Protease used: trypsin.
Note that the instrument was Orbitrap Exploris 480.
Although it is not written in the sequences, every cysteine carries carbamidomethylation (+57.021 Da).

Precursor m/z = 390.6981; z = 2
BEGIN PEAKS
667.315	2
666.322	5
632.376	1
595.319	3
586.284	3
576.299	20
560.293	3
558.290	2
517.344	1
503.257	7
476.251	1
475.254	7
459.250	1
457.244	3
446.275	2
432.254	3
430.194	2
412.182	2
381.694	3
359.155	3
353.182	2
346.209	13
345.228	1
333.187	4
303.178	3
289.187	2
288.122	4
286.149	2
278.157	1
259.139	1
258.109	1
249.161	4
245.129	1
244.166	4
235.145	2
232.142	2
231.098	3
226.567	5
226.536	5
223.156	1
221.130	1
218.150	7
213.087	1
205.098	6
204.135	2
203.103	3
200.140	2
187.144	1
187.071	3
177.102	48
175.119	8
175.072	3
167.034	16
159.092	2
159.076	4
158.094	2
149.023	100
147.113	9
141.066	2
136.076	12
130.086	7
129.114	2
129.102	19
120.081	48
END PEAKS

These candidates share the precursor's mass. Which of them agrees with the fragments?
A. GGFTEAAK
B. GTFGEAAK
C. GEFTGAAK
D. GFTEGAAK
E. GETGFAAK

D, which is GFTEGAAK. Count the b and y ions that match: 3 for A, 5 for B, 5 for C, 7 for D and 5 for E.

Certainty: firm
Assignments: 120.081 (imm(F)) | 129.102 (y1-H2O) | 130.086 (y1-NH3) | 147.113 (y1) | 177.102 (a2) | 200.140 (y2-H2O) | 205.098 (b2) | 218.150 (y2) | 258.109 (int EGA) | 288.122 (int TEG) | 289.187 (y3) | 346.209 (y4) | 353.182 (y7-H2O^2) | 359.155 (int TEGA) | 381.694 (parent-H2O^2) | 457.244 (y5-H2O) | 475.254 (y5) | 558.290 (y6-H2O) | 576.299 (y6)